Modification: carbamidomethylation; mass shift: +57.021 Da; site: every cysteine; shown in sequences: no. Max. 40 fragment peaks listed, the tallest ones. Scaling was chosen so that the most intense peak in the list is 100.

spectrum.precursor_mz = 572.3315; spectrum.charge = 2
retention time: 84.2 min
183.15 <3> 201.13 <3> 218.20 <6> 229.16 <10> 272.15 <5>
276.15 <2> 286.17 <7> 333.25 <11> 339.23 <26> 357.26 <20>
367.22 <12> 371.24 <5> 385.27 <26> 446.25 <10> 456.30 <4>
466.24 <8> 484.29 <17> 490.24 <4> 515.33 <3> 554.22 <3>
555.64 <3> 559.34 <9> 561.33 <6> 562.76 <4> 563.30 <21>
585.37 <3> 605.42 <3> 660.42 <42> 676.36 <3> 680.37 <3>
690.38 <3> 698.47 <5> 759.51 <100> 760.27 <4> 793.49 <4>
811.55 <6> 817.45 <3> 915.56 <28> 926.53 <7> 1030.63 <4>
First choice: LDGVVTLIDAK [0.99]
Mods: none
Precursor error: -5.5 ppm
Intensity explained: 81%
Bond coverage: 9 of 10
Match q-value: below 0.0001
Source protein: CobW C-terminal domain-containing protein (AB1Y20_004920, A0AB34IY23)
Residues: 125-135
Observed mass: 1142.648 Da
Identified fragments:
759.51  y7
660.42  y6
915.56  y9
385.27  b4
563.30  parent-H2O^2
357.26  a4
484.29  b5
367.22  b4-H2O
333.25  y3
229.16  b2
446.25  y4
559.34  y5
466.24  b5-H2O
286.17  b3
926.53  b9
811.55  b8
218.20  y2
698.47  b7
1030.63  y10
456.30  a5
793.49  b8-H2O
680.37  b7-H2O
585.37  b6

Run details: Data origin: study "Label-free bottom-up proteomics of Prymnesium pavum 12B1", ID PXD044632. The sample derives from Prymnesium parvum. Sample conditions: strain: 12B1; material: lyophilized cell pellet; extract: tryptic peptides (urea/SDS lysate). The sample was digested using trypsin. MS2 spectra: CID, acquired on Orbitrap Fusion. Low-resolution MS/MS; allow 0.5 m/z on fragment masses.